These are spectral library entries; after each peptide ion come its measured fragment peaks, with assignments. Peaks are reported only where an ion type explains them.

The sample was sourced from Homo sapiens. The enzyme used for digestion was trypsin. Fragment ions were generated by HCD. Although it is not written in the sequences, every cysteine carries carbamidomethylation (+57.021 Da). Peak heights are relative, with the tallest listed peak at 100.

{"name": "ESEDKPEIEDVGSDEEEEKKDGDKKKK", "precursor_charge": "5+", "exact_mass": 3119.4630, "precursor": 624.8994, "peak_mz": [102.055, 129.102, 130.086, 145.061, 147.113, 187.107, 189.087, 199.071, 215.102, 215.138, 217.081, 227.066, 227.102, 243.133, 244.128, 245.076, 275.207, 352.226, 358.160, 443.140, 530.950, 531.397, 569.292, 584.254, 598.302, 617.309, 650.331, 666.878, 688.674, 703.445, 731.398, 731.688, 795.920, 797.330, 853.431, 896.950, 910.414, 916.454, 925.459, 974.994, 1154.482], "i": [51, 48, 5, 10, 12, 53, 8, 18, 14, 7, 9, 11, 7, 8, 5, 25, 6, 7, 5, 5, 5, 6, 8, 7, 15, 100, 22, 5, 17, 7, 9, 8, 10, 49, 16, 9, 27, 13, 63, 6, 24], "assignment": ["a1", "y1-H2O", "y1-NH3", "int(GS)", "y1", "int(DV-CO)", "a2", "b2-H2O", "int(DV)", "int(EI-CO)", "b2", "int(ED-H2O)", "int(PE)", "int(EI)", "int(DK)", "int(ED)", "y2", "y6^2+", "int(IED)", "b4-H2O", "y13^3+", "y4", "y14^3+", "int(PEIED)", "y15^3+", "y16^3+", "y17^3+", "y11^2+", "y18^3+", "y6", "y12^2+", "y19^3+", "y13^2+", "b7-H2O", "y14^2+", "y15^2+", "b8-H2O", "y16-H2O^2+", "y16^2+", "y17^2+", "b10-H2O"]}
Assignment confidence: 0.99